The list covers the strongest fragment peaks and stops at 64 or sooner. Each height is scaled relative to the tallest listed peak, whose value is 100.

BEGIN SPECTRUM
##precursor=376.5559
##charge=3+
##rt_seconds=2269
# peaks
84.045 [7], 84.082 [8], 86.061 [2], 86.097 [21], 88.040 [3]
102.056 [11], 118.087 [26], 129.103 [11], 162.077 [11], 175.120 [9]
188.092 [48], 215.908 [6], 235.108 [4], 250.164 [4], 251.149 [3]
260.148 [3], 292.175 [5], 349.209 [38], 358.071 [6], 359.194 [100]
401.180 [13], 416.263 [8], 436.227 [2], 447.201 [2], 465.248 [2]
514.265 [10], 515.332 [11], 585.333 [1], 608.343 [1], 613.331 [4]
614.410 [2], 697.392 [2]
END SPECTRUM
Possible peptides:
- REDLVVQIR 99%
Modifications: none
Precursor error: +0.0 ppm
Share of listed intensity explained: 25%
Backbone bonds with an ion: 5 of 8
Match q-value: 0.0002
Protein: Importin subunit alpha (PF3D7_0812400, Q8IAW0)
Measured neutral mass: 1126.646 Da
Assignments: 86.097 L/I immonium | 401.180 b(3) | 515.332 y(4) | 102.056 E immonium | 514.265 b(4) | 175.120 y(1) | 416.263 y(3) | 84.045 E-H2O immonium | 613.331 b(5) | 88.040 D immonium

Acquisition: Organism: Plasmodium falciparum 3D7. Formaldehyde cross-linked ring-stage parasites, nuclear chromatin sonicated, anti-HA immunoprecipitation of dCas9-3HA, on-bead trypsin/LysC digestion, C18 StageTip desalting; nanoLC-MS/MS data-dependent label-free on Q Exactive HF-X. Recorded for this sample: strain: 3D7. The sample was digested using trypsin. Recorded with HCD fragmentation (instrument: Q Exactive HF-X).